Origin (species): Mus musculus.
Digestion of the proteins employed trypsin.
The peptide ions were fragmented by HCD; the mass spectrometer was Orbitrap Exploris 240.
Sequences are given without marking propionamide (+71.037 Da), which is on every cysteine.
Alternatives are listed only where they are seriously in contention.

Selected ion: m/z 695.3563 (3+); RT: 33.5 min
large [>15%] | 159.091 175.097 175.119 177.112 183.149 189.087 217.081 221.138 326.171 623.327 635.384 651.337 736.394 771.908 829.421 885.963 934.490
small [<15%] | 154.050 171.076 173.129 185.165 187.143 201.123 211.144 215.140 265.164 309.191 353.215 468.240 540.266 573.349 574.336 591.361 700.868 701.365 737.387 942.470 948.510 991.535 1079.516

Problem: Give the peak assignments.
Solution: {"y1+ +R": 175.12, "y4+ +ELR": 573.35, "y10++": 651.34, "y11++ +V": 700.87, "y12++ +A": 736.39, "y13++ +A": 771.91, "y14++ +D": 829.42, "y15++ +L": 885.96, "y16++ +P": 934.49, "y16+++": 623.33, "b2+ +SE": 217.08, "a2+": 189.09, "int PL-CO": 183.15, "int PL": 211.14, "int PLD": 326.17, "y11++ isotope": 701.37}

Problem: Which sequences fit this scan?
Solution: SEPLDAAVIEEELDELRR
Chance of being right: 99%
Runners-up: -